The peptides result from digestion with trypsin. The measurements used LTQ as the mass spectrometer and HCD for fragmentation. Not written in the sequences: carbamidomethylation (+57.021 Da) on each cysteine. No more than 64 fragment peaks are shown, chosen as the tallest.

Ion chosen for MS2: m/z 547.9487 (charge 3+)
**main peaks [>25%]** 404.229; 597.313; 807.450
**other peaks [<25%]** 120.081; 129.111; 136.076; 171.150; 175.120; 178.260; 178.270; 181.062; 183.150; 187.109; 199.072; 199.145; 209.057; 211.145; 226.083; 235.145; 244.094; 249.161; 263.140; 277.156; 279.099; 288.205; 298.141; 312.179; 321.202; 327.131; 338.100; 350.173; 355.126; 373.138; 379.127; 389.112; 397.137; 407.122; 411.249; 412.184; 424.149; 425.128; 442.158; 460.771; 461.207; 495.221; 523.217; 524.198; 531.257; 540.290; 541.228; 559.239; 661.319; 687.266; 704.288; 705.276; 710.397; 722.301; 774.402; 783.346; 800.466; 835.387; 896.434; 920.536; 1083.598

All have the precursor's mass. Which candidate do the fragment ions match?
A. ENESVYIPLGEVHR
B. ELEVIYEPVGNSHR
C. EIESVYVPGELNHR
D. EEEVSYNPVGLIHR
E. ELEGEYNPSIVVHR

A.

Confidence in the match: 0.99
Assignments: 136.076 -> Y immonium; 175.120 -> y1; 183.150 -> internal IP-CO; 187.109 -> internal SV; 211.145 -> internal IP; 226.083 -> b2-H2O; 235.145 -> internal VY-CO; 244.094 -> b2; 249.161 -> internal YI-CO; 263.140 -> internal VY; 277.156 -> internal YI; 312.179 -> y2; 350.173 -> internal SVY; 355.126 -> b3-H2O; 373.138 -> b3; 404.229 -> y7(2+); 411.249 -> y3; 442.158 -> b4-H2O; 460.771 -> y8(2+); 540.290 -> y4; 541.228 -> b5-H2O; 559.239 -> b5; 597.313 -> y5; 704.288 -> b6-H2O; 705.276 -> b6-NH3; 710.397 -> y6; 722.301 -> b6; 807.450 -> y7; 835.387 -> b7; 920.536 -> y8; 1083.598 -> y9